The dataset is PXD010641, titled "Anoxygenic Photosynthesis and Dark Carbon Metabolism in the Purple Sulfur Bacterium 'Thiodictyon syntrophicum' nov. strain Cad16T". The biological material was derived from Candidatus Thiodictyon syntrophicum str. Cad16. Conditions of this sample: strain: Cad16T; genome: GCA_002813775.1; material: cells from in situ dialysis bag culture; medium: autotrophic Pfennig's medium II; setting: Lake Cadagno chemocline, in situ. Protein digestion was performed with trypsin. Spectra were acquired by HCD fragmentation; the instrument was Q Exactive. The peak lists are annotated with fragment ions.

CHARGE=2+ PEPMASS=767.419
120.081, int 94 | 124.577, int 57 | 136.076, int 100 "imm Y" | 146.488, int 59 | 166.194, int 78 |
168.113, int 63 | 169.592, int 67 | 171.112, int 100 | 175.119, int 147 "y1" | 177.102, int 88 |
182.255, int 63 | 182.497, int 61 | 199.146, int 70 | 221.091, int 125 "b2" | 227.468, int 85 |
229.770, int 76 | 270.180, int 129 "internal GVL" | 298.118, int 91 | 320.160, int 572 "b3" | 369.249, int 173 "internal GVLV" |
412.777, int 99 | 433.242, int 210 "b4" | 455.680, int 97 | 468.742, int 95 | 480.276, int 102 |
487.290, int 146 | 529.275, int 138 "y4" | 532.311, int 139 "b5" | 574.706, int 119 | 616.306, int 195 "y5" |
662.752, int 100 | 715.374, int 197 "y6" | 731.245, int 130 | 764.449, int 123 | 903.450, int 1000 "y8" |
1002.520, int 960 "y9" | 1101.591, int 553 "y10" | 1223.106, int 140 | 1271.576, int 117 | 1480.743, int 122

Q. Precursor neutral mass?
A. The expression (m/z − 1.00728) × 2 evaluates to 1532.823 Da.

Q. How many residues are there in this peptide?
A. The peptide is 14 residues long.

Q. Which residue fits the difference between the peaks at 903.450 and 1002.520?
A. Peak-to-peak difference 99.070; matches valine (V), residue mass 99.068.

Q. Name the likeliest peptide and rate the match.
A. YGVLVVSTVSPQER
Confidence: near certain

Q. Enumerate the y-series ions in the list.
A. y1, y4, y5, y6, y8, y9 and y10.